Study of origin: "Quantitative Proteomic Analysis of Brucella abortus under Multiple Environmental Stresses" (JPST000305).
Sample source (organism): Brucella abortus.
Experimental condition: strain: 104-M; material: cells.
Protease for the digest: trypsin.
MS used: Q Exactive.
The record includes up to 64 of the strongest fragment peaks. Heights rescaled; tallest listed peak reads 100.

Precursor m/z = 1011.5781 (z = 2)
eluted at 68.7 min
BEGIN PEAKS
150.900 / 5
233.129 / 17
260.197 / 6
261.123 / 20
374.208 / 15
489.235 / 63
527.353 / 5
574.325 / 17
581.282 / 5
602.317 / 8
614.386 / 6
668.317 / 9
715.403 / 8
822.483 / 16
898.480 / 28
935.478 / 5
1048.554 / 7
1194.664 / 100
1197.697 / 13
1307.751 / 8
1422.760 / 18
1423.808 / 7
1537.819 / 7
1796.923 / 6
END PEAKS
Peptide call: ILPYLDIPFQHASPAVLK (confidence 90%)
Chemical formula: C98H152N22O24
Theoretical neutral mass: 2021.1350 Da
Error: +3.3 ppm
Cleavages seen: 7 of 17
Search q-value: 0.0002
Organism: Brucella abortus
Precursor neutral mass: 2021.142 Da
Residues whose order the peaks leave open: I1-L5, P8-Q10, H11-A12, P14-V16, L17-K18
Identified fragments: 260.20 y2 | 527.35 y5 | 614.39 y6 | 822.48 y8 | 1194.66 y11 | 1307.75 y12 | 1422.76 y13 | 715.40 b6 | 233.13 internal PY-CO | 261.12 internal PY | 374.21 internal LPY | 489.24 internal PYLD | 581.28 internal PFQHA | 602.32 internal PYLDI | 668.32 internal PFQHAS